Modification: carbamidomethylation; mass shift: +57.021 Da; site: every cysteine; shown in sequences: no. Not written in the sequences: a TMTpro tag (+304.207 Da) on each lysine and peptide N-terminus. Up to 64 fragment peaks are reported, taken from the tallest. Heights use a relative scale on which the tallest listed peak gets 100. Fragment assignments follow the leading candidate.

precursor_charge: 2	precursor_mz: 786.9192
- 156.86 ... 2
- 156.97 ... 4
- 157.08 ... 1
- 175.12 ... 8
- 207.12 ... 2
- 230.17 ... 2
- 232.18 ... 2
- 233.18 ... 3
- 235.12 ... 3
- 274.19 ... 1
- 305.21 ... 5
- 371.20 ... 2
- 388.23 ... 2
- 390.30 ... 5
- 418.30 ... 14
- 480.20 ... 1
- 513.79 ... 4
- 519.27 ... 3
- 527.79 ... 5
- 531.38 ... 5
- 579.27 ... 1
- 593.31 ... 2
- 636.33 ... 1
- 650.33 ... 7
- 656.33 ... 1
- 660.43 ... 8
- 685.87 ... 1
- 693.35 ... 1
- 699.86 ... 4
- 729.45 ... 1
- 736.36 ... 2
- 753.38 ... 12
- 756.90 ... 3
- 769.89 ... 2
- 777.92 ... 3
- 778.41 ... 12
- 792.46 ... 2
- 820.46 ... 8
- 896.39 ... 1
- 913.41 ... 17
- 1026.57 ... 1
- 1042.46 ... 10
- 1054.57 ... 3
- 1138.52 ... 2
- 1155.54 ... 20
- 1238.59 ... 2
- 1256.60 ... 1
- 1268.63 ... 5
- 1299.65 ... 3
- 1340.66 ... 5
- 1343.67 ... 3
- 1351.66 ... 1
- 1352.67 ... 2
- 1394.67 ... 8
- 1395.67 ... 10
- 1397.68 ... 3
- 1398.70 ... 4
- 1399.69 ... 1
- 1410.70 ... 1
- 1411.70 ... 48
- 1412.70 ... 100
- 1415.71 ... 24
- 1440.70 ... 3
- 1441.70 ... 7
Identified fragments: y9 (1155.54), y7 (913.41), b1 (418.30), y6 (753.38), precursor-NH3++ (778.41), y8 (1042.46), b3 (660.43), b4 (820.46), y1 (175.12), b8++ (650.33), b2 (531.38), a1 (390.30), b6++ (527.79), intact tag (305.21), b9++ (699.86), b6 (1054.57), precursor-H2O++ (777.92), b8 (1299.65), y4 (519.27), y6-NH3 (736.36), y9-NH3 (1138.52), y3 (388.23), a4 (792.46), b7++ (593.31), y3-NH3 (371.20), y5 (656.33), y2 (274.19), internal-PHMNV (579.27), a6 (1026.57), y7-NH3 (896.39), internal-PHMN (480.20)
Assignment: LLECPHMNVR (prob. 99%)
Molecular formula: C61[13C]7H114N18[15N]2O18S2; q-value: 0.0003; Protein match: Importin-4 (Ipo4, Q8VI75); Protein positions: 706-715; Protein's organism: Mus musculus; Observed mass: 1571.824 Da; Order not shown by the fragments: none

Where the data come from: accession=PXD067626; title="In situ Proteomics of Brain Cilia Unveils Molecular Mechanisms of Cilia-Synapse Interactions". Taxonomy: Mus musculus. Recorded for this sample: extract: streptavidin-enriched biotinylated proteins; fraction: fraction 7. The proteins were cleaved with trypsin. Fragmentation | HCD.